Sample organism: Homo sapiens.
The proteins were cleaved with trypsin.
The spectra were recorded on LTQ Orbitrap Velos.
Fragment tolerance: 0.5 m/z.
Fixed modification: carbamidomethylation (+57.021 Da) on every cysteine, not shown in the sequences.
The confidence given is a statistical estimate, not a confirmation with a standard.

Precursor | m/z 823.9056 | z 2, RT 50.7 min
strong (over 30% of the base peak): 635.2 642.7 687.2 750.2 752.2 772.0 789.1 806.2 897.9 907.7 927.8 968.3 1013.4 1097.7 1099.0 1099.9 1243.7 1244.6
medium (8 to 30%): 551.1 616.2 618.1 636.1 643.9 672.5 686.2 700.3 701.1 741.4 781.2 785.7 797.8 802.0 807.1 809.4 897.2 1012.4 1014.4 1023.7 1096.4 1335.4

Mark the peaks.
635.2 [y6], 750.2 [y7 +D], 897.2 [y8 +F], 968.3 [y9 +A], 1096.4 [y10 +Q], 1243.7 [y11 +F], 686.2 [y12²⁺ +K], 551.1 [b4], 1012.4 [b8], 741.4 [y13-H2O²⁺], 636.1 [y6 isotope], 1244.6 [y11 isotope]

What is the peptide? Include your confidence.
#1 FQKFQAFDWGSSAK: 99%